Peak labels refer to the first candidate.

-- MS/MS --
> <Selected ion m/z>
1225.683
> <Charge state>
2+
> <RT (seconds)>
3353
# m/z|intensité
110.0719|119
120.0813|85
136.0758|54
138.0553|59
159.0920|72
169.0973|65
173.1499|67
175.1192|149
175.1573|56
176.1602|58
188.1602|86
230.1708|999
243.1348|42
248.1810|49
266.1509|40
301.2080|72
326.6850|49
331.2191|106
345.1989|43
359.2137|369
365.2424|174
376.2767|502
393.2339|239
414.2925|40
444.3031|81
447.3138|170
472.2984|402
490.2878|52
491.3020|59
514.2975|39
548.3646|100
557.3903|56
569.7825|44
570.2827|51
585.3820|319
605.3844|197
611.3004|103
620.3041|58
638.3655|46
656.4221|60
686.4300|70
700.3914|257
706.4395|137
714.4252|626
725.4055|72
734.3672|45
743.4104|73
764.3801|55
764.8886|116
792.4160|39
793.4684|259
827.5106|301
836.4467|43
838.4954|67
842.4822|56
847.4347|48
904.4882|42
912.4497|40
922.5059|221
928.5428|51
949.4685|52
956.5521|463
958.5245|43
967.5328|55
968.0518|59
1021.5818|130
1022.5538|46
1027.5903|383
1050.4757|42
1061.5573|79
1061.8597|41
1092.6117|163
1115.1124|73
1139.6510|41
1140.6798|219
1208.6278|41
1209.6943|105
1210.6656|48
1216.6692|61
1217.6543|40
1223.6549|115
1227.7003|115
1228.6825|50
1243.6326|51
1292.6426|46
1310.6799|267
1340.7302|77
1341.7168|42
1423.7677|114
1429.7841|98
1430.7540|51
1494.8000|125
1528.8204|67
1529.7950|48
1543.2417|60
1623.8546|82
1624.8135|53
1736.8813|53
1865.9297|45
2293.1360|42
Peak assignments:
mz,ion
376.2767,y1 +K[TMT6plex]
447.3138,y2 +A
548.3646,y3 +T
605.3844,y4 +G
793.4684,y6 +ST
922.5059,y7 +E
1021.5818,y8 +V
1092.6117,y9 +A
1223.6549,y10 +M
1310.6799,y11 +S
1423.7677,y12 +L
1494.8000,y13 +A
1623.8546,y14 +E
359.2137,b1 +[TMT6plex]-E
472.2984,b2 +L
585.3820,b3 +L
714.4252,b4 +E
827.5106,b5 +L
956.5521,b6 +E
1027.5903,b7 +A
1140.6798,b8 +L
1227.7003,b9 +S
1429.7841,b11 +MA
904.4882,y7-H2O
1209.6943,b9-H2O
1340.7302,b10-H2O
331.2191,a1
444.3031,a2
557.3903,a3
686.4300,a4
1216.6692,parent-H2O 2+
243.1348,int. LE
230.1708,whole tag
Rank 1: [TMT6plex]-ELLELEALSMAVESTGTAK[TMT6plex] 0.99
Modified residues: a TMT 6/10/11-plex tag on the N-terminus and a TMT 6/10/11-plex tag on K19
Formula: C101[13C]8H186N22[15N]2O36S
Calculated mass: 2449.3391 Da
Bonds covered: 17 of 18
Protein match: Major vault protein (MVP, Q14764)
Residues: 705-723
Protein's organism: Homo sapiens

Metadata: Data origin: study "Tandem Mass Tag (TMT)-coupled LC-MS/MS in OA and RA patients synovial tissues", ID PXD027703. Source species: Homo sapiens. Digested with trypsin. The peptide ions were fragmented by HCD; the mass spectrometer was Q Exactive.